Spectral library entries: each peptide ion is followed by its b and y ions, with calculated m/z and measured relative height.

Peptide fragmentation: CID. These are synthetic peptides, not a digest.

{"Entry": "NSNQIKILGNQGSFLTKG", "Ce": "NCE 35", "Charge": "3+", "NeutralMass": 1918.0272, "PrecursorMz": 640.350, "peakList": [
  {"Mz": 202.08, "h": 60, "ann": "b2"},
  {"Mz": 204.13, "h": 70, "ann": "y2"},
  {"Mz": 283.17, "h": 10, "ann": "y5^2"},
  {"Mz": 305.18, "h": 160, "ann": "y3"},
  {"Mz": 316.13, "h": 30, "ann": "b3"},
  {"Mz": 343.19, "h": 20, "ann": "b6^2"},
  {"Mz": 355.20, "h": 110, "ann": "y7^2"},
  {"Mz": 399.73, "h": 70, "ann": "b7^2"},
  {"Mz": 418.27, "h": 110, "ann": "y4"},
  {"Mz": 419.23, "h": 100, "ann": "y8^2"},
  {"Mz": 444.18, "h": 90, "ann": "b4"},
  {"Mz": 456.27, "h": 120, "ann": "b8^2"},
  {"Mz": 476.25, "h": 150, "ann": "y9^2"},
  {"Mz": 484.78, "h": 40, "ann": "b9^2"},
  {"Mz": 504.76, "h": 80, "ann": "y10^2"},
  {"Mz": 541.80, "h": 90, "ann": "b10^2"},
  {"Mz": 557.27, "h": 220, "ann": "b5"},
  {"Mz": 561.30, "h": 200, "ann": "y11^2"},
  {"Mz": 565.33, "h": 260, "ann": "y5"},
  {"Mz": 605.83, "h": 350, "ann": "b11^2"},
  {"Mz": 617.84, "h": 140, "ann": "y12^2"},
  {"Mz": 652.37, "h": 110, "ann": "y6"},
  {"Mz": 677.86, "h": 60, "ann": "b13^2"},
  {"Mz": 681.89, "h": 220, "ann": "y13^2"},
  {"Mz": 685.36, "h": 80, "ann": "b6"},
  {"Mz": 709.39, "h": 799, "ann": "y7"},
  {"Mz": 738.43, "h": 250, "ann": "y14^2"},
  {"Mz": 751.39, "h": 100, "ann": "b14^2"},
  {"Mz": 798.45, "h": 280, "ann": "b7"},
  {"Mz": 802.46, "h": 420, "ann": "y15^2"},
  {"Mz": 807.93, "h": 260, "ann": "b15^2"},
  {"Mz": 837.45, "h": 150, "ann": "y8"},
  {"Mz": 858.46, "h": 589, "ann": "b16^2"},
  {"Mz": 859.48, "h": 999, "ann": "y16^2"},
  {"Mz": 903.00, "h": 70, "ann": "y17^2"},
  {"Mz": 911.53, "h": 170, "ann": "b8"},
  {"Mz": 922.50, "h": 10, "ann": "b17^2"},
  {"Mz": 951.49, "h": 130, "ann": "y9"},
  {"Mz": 968.55, "h": 80, "ann": "b9"},
  {"Mz": 1008.51, "h": 390, "ann": "y10"},
  {"Mz": 1082.60, "h": 40, "ann": "b10"},
  {"Mz": 1121.59, "h": 30, "ann": "y11"}
]}

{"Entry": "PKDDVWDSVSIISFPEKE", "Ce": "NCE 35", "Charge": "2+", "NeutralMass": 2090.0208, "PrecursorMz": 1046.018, "peakList": [
  {"Mz": 341.18, "h": 40, "ann": "b3"},
  {"Mz": 405.20, "h": 20, "ann": "y3"},
  {"Mz": 456.21, "h": 90, "ann": "b4"},
  {"Mz": 502.25, "h": 999, "ann": "y4"},
  {"Mz": 521.75, "h": 10, "ann": "b9^2"},
  {"Mz": 525.28, "h": 10, "ann": "y9^2"},
  {"Mz": 555.28, "h": 210, "ann": "b5"},
  {"Mz": 574.81, "h": 10, "ann": "y10^2"},
  {"Mz": 618.33, "h": 50, "ann": "y11^2"},
  {"Mz": 649.32, "h": 300, "ann": "y5"},
  {"Mz": 675.84, "h": 10, "ann": "y12^2"},
  {"Mz": 721.86, "h": 20, "ann": "b13^2"},
  {"Mz": 736.35, "h": 709, "ann": "y6"},
  {"Mz": 741.36, "h": 280, "ann": "b6"},
  {"Mz": 768.88, "h": 20, "ann": "y13^2"},
  {"Mz": 795.40, "h": 40, "ann": "b14^2"},
  {"Mz": 818.42, "h": 30, "ann": "y14^2"},
  {"Mz": 843.92, "h": 40, "ann": "b15^2"},
  {"Mz": 849.44, "h": 629, "ann": "y7"},
  {"Mz": 856.38, "h": 559, "ann": "b7"},
  {"Mz": 875.93, "h": 60, "ann": "y15^2"},
  {"Mz": 908.44, "h": 60, "ann": "b16^2"},
  {"Mz": 933.44, "h": 40, "ann": "y16^2"},
  {"Mz": 943.42, "h": 340, "ann": "b8"},
  {"Mz": 962.52, "h": 300, "ann": "y8"},
  {"Mz": 972.49, "h": 519, "ann": "b17^2"},
  {"Mz": 997.49, "h": 230, "ann": "y17^2"},
  {"Mz": 1049.55, "h": 30, "ann": "y9"},
  {"Mz": 1129.52, "h": 240, "ann": "b10"},
  {"Mz": 1148.62, "h": 360, "ann": "y10"},
  {"Mz": 1235.65, "h": 609, "ann": "y11"},
  {"Mz": 1242.60, "h": 500, "ann": "b11"},
  {"Mz": 1350.68, "h": 300, "ann": "y12"},
  {"Mz": 1355.68, "h": 869, "ann": "b12"},
  {"Mz": 1442.72, "h": 280, "ann": "b13"},
  {"Mz": 1536.76, "h": 350, "ann": "y13"},
  {"Mz": 1589.78, "h": 789, "ann": "b14"},
  {"Mz": 1635.83, "h": 140, "ann": "y14"},
  {"Mz": 1686.84, "h": 10, "ann": "b15"},
  {"Mz": 1750.85, "h": 50, "ann": "y15"},
  {"Mz": 1815.88, "h": 60, "ann": "b16"},
  {"Mz": 1865.88, "h": 100, "ann": "y16"}
]}

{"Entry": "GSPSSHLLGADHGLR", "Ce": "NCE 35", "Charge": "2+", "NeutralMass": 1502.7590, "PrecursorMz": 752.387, "peakList": [
  {"Mz": 345.22, "h": 55, "ann": "y3"},
  {"Mz": 482.28, "h": 980, "ann": "y4"},
  {"Mz": 544.80, "h": 111, "ann": "y10^2"},
  {"Mz": 553.24, "h": 130, "ann": "b6"},
  {"Mz": 580.28, "h": 19, "ann": "b12^2"},
  {"Mz": 588.32, "h": 92, "ann": "y11^2"},
  {"Mz": 597.31, "h": 148, "ann": "y5"},
  {"Mz": 631.83, "h": 37, "ann": "y12^2"},
  {"Mz": 665.33, "h": 19, "ann": "b14^2"},
  {"Mz": 666.32, "h": 351, "ann": "b7"},
  {"Mz": 668.35, "h": 92, "ann": "y6"},
  {"Mz": 680.36, "h": 999, "ann": "y13^2"},
  {"Mz": 723.88, "h": 55, "ann": "y14^2"},
  {"Mz": 725.37, "h": 796, "ann": "y7"},
  {"Mz": 779.40, "h": 333, "ann": "b8"},
  {"Mz": 836.43, "h": 74, "ann": "b9"},
  {"Mz": 838.45, "h": 647, "ann": "y8"},
  {"Mz": 907.46, "h": 130, "ann": "b10"},
  {"Mz": 951.54, "h": 333, "ann": "y9"},
  {"Mz": 1022.49, "h": 592, "ann": "b11"},
  {"Mz": 1088.60, "h": 130, "ann": "y10"},
  {"Mz": 1159.55, "h": 74, "ann": "b12"},
  {"Mz": 1175.63, "h": 37, "ann": "y11"},
  {"Mz": 1262.66, "h": 37, "ann": "y12"},
  {"Mz": 1329.65, "h": 55, "ann": "b14"}
]}

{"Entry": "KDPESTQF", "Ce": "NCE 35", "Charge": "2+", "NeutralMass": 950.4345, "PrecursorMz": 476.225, "peakList": [
  {"Mz": 166.09, "h": 430, "ann": "y1"},
  {"Mz": 244.13, "h": 100, "ann": "b2"},
  {"Mz": 294.14, "h": 120, "ann": "y2"},
  {"Mz": 329.66, "h": 20, "ann": "b6^2"},
  {"Mz": 341.18, "h": 20, "ann": "b3"},
  {"Mz": 393.69, "h": 190, "ann": "b7^2"},
  {"Mz": 395.19, "h": 90, "ann": "y3"},
  {"Mz": 470.22, "h": 210, "ann": "b4"},
  {"Mz": 482.22, "h": 20, "ann": "y4"},
  {"Mz": 557.26, "h": 150, "ann": "b5"},
  {"Mz": 611.27, "h": 20, "ann": "y5"},
  {"Mz": 658.30, "h": 200, "ann": "b6"},
  {"Mz": 708.32, "h": 160, "ann": "y6"},
  {"Mz": 786.36, "h": 999, "ann": "b7"}
]}

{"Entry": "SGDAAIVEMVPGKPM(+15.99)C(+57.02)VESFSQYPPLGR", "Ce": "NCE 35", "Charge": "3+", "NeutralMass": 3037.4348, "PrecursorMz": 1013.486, "peakList": [
  {"Mz": 442.28, "h": 36, "ann": "y4"},
  {"Mz": 515.25, "h": 36, "ann": "b6"},
  {"Mz": 539.33, "h": 339, "ann": "y5"},
  {"Mz": 614.31, "h": 54, "ann": "b7"},
  {"Mz": 690.35, "h": 89, "ann": "y12^2"},
  {"Mz": 702.39, "h": 196, "ann": "y6"},
  {"Mz": 743.36, "h": 54, "ann": "b8"},
  {"Mz": 830.45, "h": 36, "ann": "y7"},
  {"Mz": 874.40, "h": 107, "ann": "b9"},
  {"Mz": 892.41, "h": 125, "ann": "y15^2"},
  {"Mz": 917.48, "h": 89, "ann": "y8"},
  {"Mz": 956.46, "h": 71, "ann": "y16^2"},
  {"Mz": 973.47, "h": 410, "ann": "b10"},
  {"Mz": 1033.50, "h": 999, "ann": "y18^2"},
  {"Mz": 1061.49, "h": 36, "ann": "b20^2"},
  {"Mz": 1064.55, "h": 54, "ann": "y9"},
  {"Mz": 1083.03, "h": 214, "ann": "y19^2"},
  {"Mz": 1105.00, "h": 54, "ann": "b21^2"},
  {"Mz": 1148.55, "h": 71, "ann": "y20^2"},
  {"Mz": 1151.58, "h": 89, "ann": "y10"},
  {"Mz": 1169.03, "h": 125, "ann": "b22^2"},
  {"Mz": 1213.07, "h": 232, "ann": "y21^2"},
  {"Mz": 1250.56, "h": 589, "ann": "b23^2"},
  {"Mz": 1255.64, "h": 54, "ann": "b13"},
  {"Mz": 1262.61, "h": 285, "ann": "y22^2"},
  {"Mz": 1280.63, "h": 54, "ann": "y11"},
  {"Mz": 1299.09, "h": 36, "ann": "b24^2"},
  {"Mz": 1319.15, "h": 71, "ann": "y23^2"},
  {"Mz": 1347.62, "h": 18, "ann": "b25^2"},
  {"Mz": 1354.67, "h": 18, "ann": "y24^2"},
  {"Mz": 1379.70, "h": 18, "ann": "y12"},
  {"Mz": 1404.16, "h": 161, "ann": "b26^2"}
]}

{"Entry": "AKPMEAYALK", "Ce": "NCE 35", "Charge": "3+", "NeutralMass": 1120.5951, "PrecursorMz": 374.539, "peakList": [
  {"Mz": 130.60, "h": 90, "ann": "y2^2"},
  {"Mz": 147.11, "h": 110, "ann": "y1"},
  {"Mz": 166.12, "h": 40, "ann": "y3^2"},
  {"Mz": 200.14, "h": 240, "ann": "b2"},
  {"Mz": 214.62, "h": 30, "ann": "b4^2"},
  {"Mz": 247.65, "h": 420, "ann": "y4^2"},
  {"Mz": 260.20, "h": 200, "ann": "y2"},
  {"Mz": 279.14, "h": 569, "ann": "b5^2"},
  {"Mz": 283.17, "h": 380, "ann": "y5^2"},
  {"Mz": 297.19, "h": 10, "ann": "b3"},
  {"Mz": 314.66, "h": 390, "ann": "b6^2"},
  {"Mz": 331.23, "h": 579, "ann": "y3"},
  {"Mz": 347.69, "h": 90, "ann": "y6^2"},
  {"Mz": 396.19, "h": 100, "ann": "b7^2"},
  {"Mz": 413.21, "h": 20, "ann": "y7^2"},
  {"Mz": 428.23, "h": 90, "ann": "b4"},
  {"Mz": 431.71, "h": 150, "ann": "b8^2"},
  {"Mz": 461.74, "h": 739, "ann": "y8^2"},
  {"Mz": 488.25, "h": 120, "ann": "b9^2"},
  {"Mz": 494.30, "h": 999, "ann": "y4"},
  {"Mz": 525.79, "h": 80, "ann": "y9^2"},
  {"Mz": 557.28, "h": 260, "ann": "b5"},
  {"Mz": 565.33, "h": 709, "ann": "y5"},
  {"Mz": 628.31, "h": 220, "ann": "b6"},
  {"Mz": 694.38, "h": 90, "ann": "y6"},
  {"Mz": 791.38, "h": 10, "ann": "b7"},
  {"Mz": 862.41, "h": 10, "ann": "b8"}
]}

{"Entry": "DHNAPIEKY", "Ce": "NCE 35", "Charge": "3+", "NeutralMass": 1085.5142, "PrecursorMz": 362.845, "peakList": [
  {"Mz": 182.08, "h": 30, "ann": "y1"},
  {"Mz": 220.11, "h": 40, "ann": "y3^2"},
  {"Mz": 253.09, "h": 30, "ann": "b2"},
  {"Mz": 268.12, "h": 410, "ann": "b5^2"},
  {"Mz": 325.18, "h": 899, "ann": "y5^2"},
  {"Mz": 367.14, "h": 40, "ann": "b3"},
  {"Mz": 389.18, "h": 30, "ann": "b7^2"},
  {"Mz": 438.17, "h": 569, "ann": "b4"},
  {"Mz": 439.22, "h": 999, "ann": "y3"},
  {"Mz": 453.23, "h": 40, "ann": "b8^2"},
  {"Mz": 486.25, "h": 10, "ann": "y8^2"},
  {"Mz": 535.23, "h": 350, "ann": "b5"},
  {"Mz": 552.30, "h": 320, "ann": "y4"},
  {"Mz": 648.31, "h": 20, "ann": "b6"},
  {"Mz": 649.36, "h": 60, "ann": "y5"}
]}

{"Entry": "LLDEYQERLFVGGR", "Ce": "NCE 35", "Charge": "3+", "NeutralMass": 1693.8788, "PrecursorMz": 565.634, "peakList": [
  {"Mz": 227.18, "h": 60, "ann": "b2"},
  {"Mz": 289.16, "h": 20, "ann": "y3"},
  {"Mz": 342.20, "h": 20, "ann": "b3"},
  {"Mz": 388.23, "h": 50, "ann": "y4"},
  {"Mz": 402.75, "h": 10, "ann": "y7^2"},
  {"Mz": 467.27, "h": 20, "ann": "y8^2"},
  {"Mz": 471.24, "h": 10, "ann": "b4"},
  {"Mz": 524.26, "h": 30, "ann": "b8^2"},
  {"Mz": 531.30, "h": 40, "ann": "y9^2"},
  {"Mz": 535.30, "h": 40, "ann": "y5"},
  {"Mz": 580.80, "h": 20, "ann": "b9^2"},
  {"Mz": 612.83, "h": 80, "ann": "y10^2"},
  {"Mz": 648.38, "h": 20, "ann": "y6"},
  {"Mz": 654.34, "h": 20, "ann": "b10^2"},
  {"Mz": 677.35, "h": 40, "ann": "y11^2"},
  {"Mz": 703.87, "h": 20, "ann": "b11^2"},
  {"Mz": 734.86, "h": 999, "ann": "y12^2"},
  {"Mz": 791.40, "h": 80, "ann": "y13^2"}
]}